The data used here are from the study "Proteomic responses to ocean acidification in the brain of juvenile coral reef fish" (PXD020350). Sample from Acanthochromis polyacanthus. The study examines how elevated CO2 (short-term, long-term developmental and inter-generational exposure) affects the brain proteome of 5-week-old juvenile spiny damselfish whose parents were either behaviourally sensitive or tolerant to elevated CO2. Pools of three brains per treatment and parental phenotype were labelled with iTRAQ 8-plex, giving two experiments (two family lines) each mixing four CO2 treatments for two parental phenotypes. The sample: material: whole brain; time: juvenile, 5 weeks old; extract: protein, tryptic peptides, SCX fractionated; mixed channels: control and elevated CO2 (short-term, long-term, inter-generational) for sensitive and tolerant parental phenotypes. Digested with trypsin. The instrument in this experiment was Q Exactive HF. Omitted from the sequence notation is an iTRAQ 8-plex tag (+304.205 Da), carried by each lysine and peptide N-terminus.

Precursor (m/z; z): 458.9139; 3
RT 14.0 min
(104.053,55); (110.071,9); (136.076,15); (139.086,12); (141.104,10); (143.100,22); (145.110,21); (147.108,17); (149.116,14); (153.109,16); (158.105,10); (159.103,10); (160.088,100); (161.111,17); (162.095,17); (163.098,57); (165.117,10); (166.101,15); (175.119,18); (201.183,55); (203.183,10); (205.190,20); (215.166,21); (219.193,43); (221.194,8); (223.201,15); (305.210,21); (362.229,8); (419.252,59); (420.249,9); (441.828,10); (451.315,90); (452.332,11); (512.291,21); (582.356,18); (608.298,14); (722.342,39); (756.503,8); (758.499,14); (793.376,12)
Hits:
1. NMGDAMK: almost certain
Mods: only the fixed ones
Chemical formula: C43[13C]14H99N15[15N]2O17S2
Intensity explained: 31%
Cleavages seen: 4 of 6
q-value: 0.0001
Observed mass: 1373.720 Da
Marked peaks: y1 = 451.315, y2 = 582.356, b1 = 419.252, b4 = 722.342, b5 = 793.376, imm(M) = 104.053, whole tag = 305.210